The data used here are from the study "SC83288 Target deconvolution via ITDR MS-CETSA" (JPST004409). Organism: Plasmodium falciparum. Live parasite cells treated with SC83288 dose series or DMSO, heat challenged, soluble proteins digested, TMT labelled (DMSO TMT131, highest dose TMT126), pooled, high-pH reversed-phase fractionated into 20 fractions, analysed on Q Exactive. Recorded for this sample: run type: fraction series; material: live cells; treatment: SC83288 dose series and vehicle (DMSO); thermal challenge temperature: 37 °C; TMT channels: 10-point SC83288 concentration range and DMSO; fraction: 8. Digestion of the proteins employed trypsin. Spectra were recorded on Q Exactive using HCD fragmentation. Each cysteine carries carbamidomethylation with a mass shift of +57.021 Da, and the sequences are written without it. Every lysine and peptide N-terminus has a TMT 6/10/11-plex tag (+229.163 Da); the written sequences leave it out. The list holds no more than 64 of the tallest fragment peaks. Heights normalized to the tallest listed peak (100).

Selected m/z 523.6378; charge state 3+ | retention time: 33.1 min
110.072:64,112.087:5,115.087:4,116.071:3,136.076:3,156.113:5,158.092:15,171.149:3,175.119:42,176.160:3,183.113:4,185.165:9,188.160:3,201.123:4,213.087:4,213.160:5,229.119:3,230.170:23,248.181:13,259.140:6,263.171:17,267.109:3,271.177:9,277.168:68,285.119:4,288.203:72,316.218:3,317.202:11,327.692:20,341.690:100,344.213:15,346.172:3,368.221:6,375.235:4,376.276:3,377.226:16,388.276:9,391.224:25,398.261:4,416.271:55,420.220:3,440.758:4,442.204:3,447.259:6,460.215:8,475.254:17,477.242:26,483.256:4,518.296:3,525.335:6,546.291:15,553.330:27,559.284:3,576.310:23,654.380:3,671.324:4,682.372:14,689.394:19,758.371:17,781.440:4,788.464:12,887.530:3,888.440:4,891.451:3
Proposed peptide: SVHEVVLVGGSTR
Confidence in the match: 0.99
Lower-ranked matches: none close
Precursor error: +2.0 ppm
Matched intensity: 68%
Bond coverage: 10 of 12
From protein: Heat shock 70 kDa protein (P11144)
Position in protein: 343-355
Neutral mass: 1567.892 Da
Ions assigned: 110.07: immonium H, 112.09: immonium R-NH3, 158.09: y1-NH3, 175.12: y1, 185.17: internal-VL-CO, 201.12: internal-EV-CO, 213.16: internal-VL, 229.12: internal-EV, 230.17: tag ion, 259.14: y2-NH3, 267.11: internal-HE, 277.17: b3^2, 317.20: b1, 341.69: b4^2, 346.17: y3-NH3, 388.28: a2, 391.22: b5^2, 398.26: b2-H2O, 416.27: b2, 420.22: y4, 440.76: b6^2, 460.22: y5-NH3, 477.24: y5, 525.34: a3, 553.33: b3, 559.28: y6-NH3, 576.31: y6, 654.38: a4, 682.37: b4, 689.39: y7, 781.44: b5, 788.46: y8, 887.53: y9